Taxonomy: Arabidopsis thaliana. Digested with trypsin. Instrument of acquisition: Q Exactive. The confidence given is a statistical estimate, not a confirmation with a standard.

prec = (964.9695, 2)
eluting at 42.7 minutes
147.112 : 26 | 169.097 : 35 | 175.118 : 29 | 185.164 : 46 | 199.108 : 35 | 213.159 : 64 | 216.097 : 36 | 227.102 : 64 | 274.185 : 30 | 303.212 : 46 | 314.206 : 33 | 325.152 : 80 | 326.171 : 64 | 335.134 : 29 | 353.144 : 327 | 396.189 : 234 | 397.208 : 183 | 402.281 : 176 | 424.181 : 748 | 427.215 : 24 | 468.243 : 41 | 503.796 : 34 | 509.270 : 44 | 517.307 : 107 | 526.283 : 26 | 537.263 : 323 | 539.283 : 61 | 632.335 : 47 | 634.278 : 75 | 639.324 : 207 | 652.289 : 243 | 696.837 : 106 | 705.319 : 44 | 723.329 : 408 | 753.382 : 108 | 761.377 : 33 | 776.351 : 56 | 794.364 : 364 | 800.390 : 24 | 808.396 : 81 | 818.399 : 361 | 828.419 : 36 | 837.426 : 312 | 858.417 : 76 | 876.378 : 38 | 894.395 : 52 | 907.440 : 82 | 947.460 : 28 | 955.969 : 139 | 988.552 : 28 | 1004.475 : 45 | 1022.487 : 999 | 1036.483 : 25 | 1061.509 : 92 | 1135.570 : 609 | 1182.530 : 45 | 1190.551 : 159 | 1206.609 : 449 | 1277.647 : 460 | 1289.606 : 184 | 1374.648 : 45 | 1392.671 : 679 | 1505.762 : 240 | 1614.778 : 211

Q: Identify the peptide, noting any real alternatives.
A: [Gln->pyro-Glu]-QGSPALDAALGFGEDDVRK 99%

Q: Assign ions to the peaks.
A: 147.112 y1 +K, 303.212 y2 +R, 402.281 y3 +V, 517.307 y4 +D, 632.335 y5 +D, 761.377 y6 +E, 818.399 y7 +G, 1022.487 y9 +GF, 1135.570 y10 +L, 1206.609 y11 +A, 1277.647 y12 +A, 639.324 y12^2+, 1392.671 y13 +D, 696.837 y13^2+, 1505.762 y14 +L, 753.382 y14^2+, 837.426 y16^2+ +PA, 353.144 b4, 424.181 b5 +A, 537.263 b6 +L, 652.289 b7 +D, 723.329 b8 +A, 794.364 b9 +A, 800.390 y7-H2O, 1004.475 y9-H2O, 1374.648 y13-H2O, 828.419 y16-H2O^2+, 335.134 b4-H2O, 634.278 b7-H2O, 705.319 b8-H2O, 776.351 b9-H2O, 325.152 a4, 396.189 a5, 509.270 a6, 955.969 precursor-H2O^2+, 169.097 PA internal, 397.208 PALD internal, 468.243 PALDA internal, 539.283 PALDAA internal

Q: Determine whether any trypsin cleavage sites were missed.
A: The count is 1, after R18.

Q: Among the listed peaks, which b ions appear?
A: b4, b5, b6, b7, b8 and b9.

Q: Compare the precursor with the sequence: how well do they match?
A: The error is -1.6 ppm, given a calculated m/z of 964.9711.